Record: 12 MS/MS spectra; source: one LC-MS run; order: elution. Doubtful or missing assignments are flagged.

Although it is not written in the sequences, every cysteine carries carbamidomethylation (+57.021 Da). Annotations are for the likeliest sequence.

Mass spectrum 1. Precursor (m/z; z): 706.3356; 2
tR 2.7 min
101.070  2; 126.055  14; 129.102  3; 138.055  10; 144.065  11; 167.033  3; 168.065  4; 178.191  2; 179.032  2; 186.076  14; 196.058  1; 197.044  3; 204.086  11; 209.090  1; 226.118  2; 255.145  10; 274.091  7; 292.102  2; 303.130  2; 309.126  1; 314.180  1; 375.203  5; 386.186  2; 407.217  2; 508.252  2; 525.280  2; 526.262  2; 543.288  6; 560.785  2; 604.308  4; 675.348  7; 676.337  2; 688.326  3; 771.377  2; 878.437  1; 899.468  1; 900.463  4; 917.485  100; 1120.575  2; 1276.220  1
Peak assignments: no assignments
Proposed sequence: no reliable match

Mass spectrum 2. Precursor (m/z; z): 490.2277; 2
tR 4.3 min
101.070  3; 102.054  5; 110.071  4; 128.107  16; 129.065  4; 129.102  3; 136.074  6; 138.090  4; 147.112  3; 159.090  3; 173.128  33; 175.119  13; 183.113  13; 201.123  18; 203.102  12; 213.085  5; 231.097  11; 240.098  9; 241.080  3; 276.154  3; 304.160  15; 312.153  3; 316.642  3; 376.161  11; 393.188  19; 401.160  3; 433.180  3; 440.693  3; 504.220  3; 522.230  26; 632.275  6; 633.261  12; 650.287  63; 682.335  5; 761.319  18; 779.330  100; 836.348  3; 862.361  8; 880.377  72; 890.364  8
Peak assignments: no assignments
Proposed sequence: not identified

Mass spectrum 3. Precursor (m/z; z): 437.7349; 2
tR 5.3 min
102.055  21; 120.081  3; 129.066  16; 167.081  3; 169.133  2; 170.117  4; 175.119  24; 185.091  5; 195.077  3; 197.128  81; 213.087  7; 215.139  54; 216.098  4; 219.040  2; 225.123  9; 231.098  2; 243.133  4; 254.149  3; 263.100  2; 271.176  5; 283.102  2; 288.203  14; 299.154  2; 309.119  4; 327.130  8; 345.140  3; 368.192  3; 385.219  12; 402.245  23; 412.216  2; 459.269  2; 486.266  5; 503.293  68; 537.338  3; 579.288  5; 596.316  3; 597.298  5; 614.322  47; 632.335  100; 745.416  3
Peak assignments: 175.12 y1; 288.20 y2; 402.25 y3; 503.29 y4; 632.34 y5; 745.42 y6; 243.13 b2; 271.18 y2-NH3; 385.22 y3-NH3; 486.27 y4-NH3; 614.32 y5-H2O; 225.12 b2-H2O; 102.06 a1; 215.14 a2; 213.09 internal-ET-H2O; 216.10 internal-TN; 231.10 internal-ET; 327.13 internal-ETN-H2O; 345.14 internal-ETN
Proposed sequence: EIETNLR, probability 0.98
Monoisotopic mass: 873.4556 Da | Precursor error: -0.4 ppm | Cleavages seen: 6 of 6

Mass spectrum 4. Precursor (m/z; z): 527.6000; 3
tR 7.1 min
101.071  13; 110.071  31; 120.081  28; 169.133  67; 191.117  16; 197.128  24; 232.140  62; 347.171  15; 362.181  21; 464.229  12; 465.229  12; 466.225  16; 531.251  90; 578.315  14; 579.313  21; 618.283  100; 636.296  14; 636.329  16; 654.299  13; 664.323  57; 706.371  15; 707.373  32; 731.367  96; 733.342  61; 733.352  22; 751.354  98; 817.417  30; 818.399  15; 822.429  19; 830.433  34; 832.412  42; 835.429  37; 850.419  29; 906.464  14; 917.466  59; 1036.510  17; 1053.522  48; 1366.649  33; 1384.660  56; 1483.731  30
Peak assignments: 232.14 y2; 347.17 y3; 531.25 y5; 618.28 y6; 731.37 y7; 830.43 y8; 917.47 y9; 1384.66 y13; 1483.73 y14; 197.13 b2; 664.32 b6; 751.35 b7; 850.42 b8; 1036.51 y10-H2O; 1366.65 y13-H2O; 733.34 b7-H2O; 832.41 b8-H2O; 169.13 a2; 636.33 a6; 822.43 a8; 110.07 imm H
Proposed sequence: PVCGLHSVISPSDGR, probability 0.90
Monoisotopic mass: 1579.7777 Da | Precursor error: +0.3 ppm | Cleavages seen: 9 of 14

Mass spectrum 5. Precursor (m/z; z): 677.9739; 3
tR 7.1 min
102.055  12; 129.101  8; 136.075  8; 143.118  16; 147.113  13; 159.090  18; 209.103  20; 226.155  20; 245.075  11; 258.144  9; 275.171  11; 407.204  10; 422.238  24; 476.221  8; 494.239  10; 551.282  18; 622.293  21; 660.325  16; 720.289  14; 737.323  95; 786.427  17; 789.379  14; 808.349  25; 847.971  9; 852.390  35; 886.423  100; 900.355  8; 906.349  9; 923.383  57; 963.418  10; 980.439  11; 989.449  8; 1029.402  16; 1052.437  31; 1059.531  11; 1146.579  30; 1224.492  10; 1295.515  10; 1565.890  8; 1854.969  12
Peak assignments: 660.33 y5; 789.38 y6; 886.42 y7; 808.35 b13 2+; 900.36 b7-H2O; 1029.40 b8-H2O; 102.06 imm E; 136.08 imm Y
Proposed sequence: QYLNHM[Oxidation]DEVPEENLER, probability 0.90
Monoisotopic mass: 2030.9004 Da | Precursor error: -0.2 ppm | Cleavages seen: 4 of 15

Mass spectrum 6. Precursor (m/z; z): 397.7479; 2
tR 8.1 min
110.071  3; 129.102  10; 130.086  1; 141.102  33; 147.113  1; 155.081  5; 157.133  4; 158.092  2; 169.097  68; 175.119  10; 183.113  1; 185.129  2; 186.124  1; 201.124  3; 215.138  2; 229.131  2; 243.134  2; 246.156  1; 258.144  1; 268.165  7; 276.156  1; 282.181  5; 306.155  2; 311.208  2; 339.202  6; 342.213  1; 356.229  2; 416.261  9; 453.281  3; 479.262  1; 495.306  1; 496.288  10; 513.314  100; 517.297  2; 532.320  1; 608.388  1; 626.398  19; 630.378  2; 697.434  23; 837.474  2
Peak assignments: 175.12 y1; 246.16 y2; 416.26 y4; 513.31 y5; 626.40 y6; 697.43 y7; 169.10 b2; 282.18 b3; 158.09 y1-NH3; 229.13 y2-NH3; 342.21 y3-NH3; 496.29 y5-NH3; 141.10 a2; 155.08 internal-PG; 157.13 internal-AL-CO; 185.13 internal-AL; 268.17 internal-LPG; 339.20 internal-ALPG
Proposed sequence: PALPGLAR, probability 0.90
Monoisotopic mass: 793.4810 Da | Precursor error: +0.3 ppm | Cleavages seen: 6 of 7

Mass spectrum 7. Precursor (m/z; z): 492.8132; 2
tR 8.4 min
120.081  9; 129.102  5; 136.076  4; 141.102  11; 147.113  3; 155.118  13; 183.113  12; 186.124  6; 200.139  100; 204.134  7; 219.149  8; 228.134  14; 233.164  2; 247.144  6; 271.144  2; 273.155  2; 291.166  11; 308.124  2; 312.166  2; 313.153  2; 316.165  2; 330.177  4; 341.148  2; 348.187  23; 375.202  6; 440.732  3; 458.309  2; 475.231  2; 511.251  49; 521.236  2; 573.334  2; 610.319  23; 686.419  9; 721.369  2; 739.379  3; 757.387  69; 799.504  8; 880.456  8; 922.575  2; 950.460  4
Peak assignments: 147.11 y1; 204.13 y2; 291.17 y3; 573.33 y6; 686.42 y7; 799.50 y8; 186.12 b2; 129.10 y1-H2O; 273.16 y3-H2O
Proposed sequence: GKLIGKPSGK, probability 0.90
Monoisotopic mass: 983.6128 Da | Precursor error: -0.9 ppm | Cleavages seen: 6 of 9

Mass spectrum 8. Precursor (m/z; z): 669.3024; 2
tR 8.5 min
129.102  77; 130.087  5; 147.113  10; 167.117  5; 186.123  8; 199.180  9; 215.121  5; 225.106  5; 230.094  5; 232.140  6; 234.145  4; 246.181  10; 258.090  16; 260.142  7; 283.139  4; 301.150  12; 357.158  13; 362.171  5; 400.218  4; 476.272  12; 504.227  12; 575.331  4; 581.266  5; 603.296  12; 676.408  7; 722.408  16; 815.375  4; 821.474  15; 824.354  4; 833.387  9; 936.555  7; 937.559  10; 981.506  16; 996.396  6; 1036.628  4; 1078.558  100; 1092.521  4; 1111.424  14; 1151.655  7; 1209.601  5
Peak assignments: 232.14 y2; 581.27 y5; 824.35 y7; 996.40 y9; 1111.42 y10; 199.18 a2
Proposed sequence: LLDGDQDFSDGR, probability 0.90
Monoisotopic mass: 1336.5895 Da | Precursor error: +0.5 ppm | Cleavages seen: 5 of 11

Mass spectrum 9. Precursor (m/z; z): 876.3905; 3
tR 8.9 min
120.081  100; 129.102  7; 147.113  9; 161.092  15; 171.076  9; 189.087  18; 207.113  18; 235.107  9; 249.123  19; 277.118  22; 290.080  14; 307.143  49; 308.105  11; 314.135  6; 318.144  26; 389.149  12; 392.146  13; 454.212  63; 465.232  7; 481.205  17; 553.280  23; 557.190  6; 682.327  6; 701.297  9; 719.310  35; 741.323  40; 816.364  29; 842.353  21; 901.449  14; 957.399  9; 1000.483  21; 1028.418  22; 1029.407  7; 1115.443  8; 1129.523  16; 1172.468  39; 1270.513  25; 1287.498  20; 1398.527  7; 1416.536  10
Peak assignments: 147.11 y1; 481.21 y4; 741.32 y6; 957.40 y8; 1270.51 y11; 719.31 b6; 816.36 b7; 465.23 b8 2+; 1000.48 b9; 1129.52 b10; 129.10 y1-H2O; 701.30 b6-H2O; 314.14 internal-PTD
Proposed sequence: HTHLDDPIAEVEPTDSEPYSCSK, probability 0.90
Monoisotopic mass: 2626.1493 Da | Precursor error: +0.1 ppm | Cleavages seen: 10 of 22

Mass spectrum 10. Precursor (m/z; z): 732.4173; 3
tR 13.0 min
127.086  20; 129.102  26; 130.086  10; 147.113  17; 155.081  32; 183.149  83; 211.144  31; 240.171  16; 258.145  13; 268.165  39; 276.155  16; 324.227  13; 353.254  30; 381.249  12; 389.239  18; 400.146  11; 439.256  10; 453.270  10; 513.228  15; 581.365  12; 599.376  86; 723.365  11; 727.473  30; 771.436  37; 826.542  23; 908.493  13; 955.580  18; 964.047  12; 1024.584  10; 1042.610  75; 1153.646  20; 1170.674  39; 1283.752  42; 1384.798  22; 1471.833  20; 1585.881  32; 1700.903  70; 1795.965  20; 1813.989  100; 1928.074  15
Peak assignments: no assignments
Proposed sequence: unassigned

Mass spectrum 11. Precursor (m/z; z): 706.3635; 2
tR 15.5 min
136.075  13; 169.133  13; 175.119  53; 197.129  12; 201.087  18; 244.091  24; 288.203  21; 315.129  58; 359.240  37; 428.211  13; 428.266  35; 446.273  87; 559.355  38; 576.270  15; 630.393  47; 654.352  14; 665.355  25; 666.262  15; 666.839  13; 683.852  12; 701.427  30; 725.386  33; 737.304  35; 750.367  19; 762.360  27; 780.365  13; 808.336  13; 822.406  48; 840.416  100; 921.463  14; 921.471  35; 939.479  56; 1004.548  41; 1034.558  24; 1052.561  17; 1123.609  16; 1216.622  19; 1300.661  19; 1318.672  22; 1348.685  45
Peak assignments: no assignments
Proposed sequence: no confident match

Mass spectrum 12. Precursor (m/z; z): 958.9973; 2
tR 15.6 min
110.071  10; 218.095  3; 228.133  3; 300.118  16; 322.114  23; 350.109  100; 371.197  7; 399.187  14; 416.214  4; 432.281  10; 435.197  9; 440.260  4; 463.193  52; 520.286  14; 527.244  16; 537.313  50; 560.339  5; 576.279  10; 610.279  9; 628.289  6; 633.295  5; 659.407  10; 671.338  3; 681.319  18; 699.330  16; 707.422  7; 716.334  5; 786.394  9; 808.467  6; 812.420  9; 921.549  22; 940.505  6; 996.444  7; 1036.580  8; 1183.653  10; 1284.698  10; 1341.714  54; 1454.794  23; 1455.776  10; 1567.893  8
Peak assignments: no assignments
Proposed sequence: not identified

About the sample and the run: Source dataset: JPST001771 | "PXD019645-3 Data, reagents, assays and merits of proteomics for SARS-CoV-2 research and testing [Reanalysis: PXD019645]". Cell lysates digested, peptides fractionated into many fractions (possibly stable isotope labelled), analysed by LC-MS/MS on an Orbitrap Fusion Lumos; reanalysed with MaxQuant. Conditions of this sample: material: cells. The proteins had been digested by trypsin. Spectra were acquired on Orbitrap Fusion Lumos.